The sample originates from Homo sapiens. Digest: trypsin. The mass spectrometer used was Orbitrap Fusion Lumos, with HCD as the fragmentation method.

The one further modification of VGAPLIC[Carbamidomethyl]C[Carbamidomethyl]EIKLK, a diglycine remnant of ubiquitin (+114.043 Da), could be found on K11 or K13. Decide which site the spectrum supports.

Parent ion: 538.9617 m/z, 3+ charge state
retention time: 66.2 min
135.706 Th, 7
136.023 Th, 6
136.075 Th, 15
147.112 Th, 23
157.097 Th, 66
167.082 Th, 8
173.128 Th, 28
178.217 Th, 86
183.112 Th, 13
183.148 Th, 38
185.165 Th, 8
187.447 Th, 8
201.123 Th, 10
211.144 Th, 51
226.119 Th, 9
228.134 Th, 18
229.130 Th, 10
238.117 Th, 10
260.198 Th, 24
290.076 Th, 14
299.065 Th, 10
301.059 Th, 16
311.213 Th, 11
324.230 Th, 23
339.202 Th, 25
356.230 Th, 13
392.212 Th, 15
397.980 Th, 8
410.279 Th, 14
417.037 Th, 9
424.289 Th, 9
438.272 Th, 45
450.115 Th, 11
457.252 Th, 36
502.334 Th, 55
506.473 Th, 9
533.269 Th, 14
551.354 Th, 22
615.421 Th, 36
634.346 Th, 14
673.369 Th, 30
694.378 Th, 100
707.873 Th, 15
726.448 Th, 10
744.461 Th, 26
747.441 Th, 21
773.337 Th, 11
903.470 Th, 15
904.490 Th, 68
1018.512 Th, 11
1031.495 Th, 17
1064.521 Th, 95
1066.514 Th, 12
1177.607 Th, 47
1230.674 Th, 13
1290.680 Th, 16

Putting the modification on K11 matches y1 at 147.112 and y2 at 260.198; putting it on K13 does not. Answer: K11 (VGAPLIC[Carbamidomethyl]C[Carbamidomethyl]EIK[GG]LK).

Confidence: confident
Peak labels:
694.378 y10(2+)
1064.521 y7
904.490 y6
157.097 b2
502.334 y3
211.144 internal PL
1177.607 y8
438.272 b5
183.148 internal PL-CO
615.421 y4
744.461 y5
339.202 internal GAPL
260.198 y2
324.230 internal PLI
147.112 y1
551.354 b6
228.134 b3
1290.680 y9
356.230 internal IK[GG]
726.448 y5-H2O
226.119 internal GAP